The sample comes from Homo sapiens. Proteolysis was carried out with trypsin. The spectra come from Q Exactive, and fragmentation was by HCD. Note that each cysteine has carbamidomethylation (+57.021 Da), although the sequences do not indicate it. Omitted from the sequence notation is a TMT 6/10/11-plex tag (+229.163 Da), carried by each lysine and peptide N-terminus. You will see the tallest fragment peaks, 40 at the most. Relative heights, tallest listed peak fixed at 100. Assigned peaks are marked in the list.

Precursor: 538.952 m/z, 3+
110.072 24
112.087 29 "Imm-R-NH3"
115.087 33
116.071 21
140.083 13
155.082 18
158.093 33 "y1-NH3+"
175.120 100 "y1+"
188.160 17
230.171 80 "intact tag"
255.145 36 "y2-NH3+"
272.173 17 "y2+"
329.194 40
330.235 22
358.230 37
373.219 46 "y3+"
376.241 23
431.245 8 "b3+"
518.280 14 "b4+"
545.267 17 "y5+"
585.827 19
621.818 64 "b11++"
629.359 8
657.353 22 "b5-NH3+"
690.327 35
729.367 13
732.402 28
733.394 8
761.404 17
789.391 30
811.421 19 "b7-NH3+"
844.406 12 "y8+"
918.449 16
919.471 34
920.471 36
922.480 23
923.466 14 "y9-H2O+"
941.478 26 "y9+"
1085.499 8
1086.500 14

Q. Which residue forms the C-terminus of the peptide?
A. R (arginine).

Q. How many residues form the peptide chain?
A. The peptide has 14 residues.

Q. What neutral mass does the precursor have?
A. Applying (m/z − 1.00728) × 3 yields 1613.834 Da.

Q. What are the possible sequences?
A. GSGSRPGIEGDTPR
Estimated probability: 99%

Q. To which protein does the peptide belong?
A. Isoform LCRMP-4 of Dihydropyrimidinase-related protein 3 (DPYSL3, Q14195-2), residues 74 to 87.

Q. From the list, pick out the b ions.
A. b3, b4 and b11.